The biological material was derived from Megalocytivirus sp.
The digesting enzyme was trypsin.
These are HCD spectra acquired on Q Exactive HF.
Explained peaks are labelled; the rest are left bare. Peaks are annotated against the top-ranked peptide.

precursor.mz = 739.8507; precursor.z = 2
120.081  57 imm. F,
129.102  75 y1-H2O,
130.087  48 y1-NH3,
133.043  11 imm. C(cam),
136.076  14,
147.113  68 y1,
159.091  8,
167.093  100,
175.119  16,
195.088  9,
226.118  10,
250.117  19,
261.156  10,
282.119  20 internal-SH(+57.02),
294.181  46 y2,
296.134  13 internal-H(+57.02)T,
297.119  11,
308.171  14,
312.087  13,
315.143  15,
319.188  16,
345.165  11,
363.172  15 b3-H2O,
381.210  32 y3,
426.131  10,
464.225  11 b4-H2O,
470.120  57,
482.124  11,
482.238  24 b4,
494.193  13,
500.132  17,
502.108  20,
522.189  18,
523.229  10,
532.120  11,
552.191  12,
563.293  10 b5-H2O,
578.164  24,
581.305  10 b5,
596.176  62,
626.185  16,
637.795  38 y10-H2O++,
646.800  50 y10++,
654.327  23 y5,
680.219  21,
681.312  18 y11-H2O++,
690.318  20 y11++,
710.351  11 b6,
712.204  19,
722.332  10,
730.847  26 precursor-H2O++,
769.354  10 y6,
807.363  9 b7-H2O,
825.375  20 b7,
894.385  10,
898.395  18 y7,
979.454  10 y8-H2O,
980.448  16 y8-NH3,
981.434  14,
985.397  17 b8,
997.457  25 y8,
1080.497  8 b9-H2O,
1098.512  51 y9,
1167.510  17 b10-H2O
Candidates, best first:
1) VSH(+57.02)TVEDC(+57.02)LSFK | probable, 90%
Mods: carbamidomethylation on H3 and carbamidomethylation on C8
Cleavages seen: 11 of 11
Taxon: Bos taurus
Residues whose order the peaks leave open: none